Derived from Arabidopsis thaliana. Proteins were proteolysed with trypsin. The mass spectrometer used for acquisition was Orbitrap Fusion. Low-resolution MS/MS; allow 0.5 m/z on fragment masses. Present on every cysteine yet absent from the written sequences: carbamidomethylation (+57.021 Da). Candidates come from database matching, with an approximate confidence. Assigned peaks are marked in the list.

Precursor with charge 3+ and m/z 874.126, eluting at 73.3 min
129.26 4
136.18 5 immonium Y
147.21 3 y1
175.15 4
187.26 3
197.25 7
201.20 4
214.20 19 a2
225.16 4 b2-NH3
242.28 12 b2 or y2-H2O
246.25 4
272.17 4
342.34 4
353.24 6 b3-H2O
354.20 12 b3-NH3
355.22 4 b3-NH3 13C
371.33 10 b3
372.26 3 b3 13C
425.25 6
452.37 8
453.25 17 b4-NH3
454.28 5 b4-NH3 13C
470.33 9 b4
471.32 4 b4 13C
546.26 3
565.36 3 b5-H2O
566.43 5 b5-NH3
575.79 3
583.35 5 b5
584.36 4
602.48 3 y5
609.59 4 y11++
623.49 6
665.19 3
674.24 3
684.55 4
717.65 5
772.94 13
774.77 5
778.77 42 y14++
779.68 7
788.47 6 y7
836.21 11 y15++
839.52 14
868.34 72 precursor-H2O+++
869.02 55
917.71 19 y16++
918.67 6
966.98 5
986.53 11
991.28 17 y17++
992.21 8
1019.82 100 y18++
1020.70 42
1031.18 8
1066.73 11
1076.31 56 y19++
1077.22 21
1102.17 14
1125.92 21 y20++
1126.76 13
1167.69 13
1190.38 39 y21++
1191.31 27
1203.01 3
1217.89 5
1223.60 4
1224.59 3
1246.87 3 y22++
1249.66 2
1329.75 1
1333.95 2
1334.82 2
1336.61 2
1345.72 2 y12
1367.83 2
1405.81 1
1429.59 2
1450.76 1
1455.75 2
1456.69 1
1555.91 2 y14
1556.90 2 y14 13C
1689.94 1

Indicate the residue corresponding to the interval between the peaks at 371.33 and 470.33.
It works out to 99.00, which fits valine (V) (residue mass 99.07).

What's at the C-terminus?
It is lysine (K).

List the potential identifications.
QIEVLGFYDPLQGKEDADRVSLK
Reliability: very strong

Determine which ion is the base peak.
m/z 1019.82 represents y18++, namely the last 18 residues (GFYDPLQGKEDADRVSLK), charge 2+.

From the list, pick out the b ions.
b3, b4 and b5.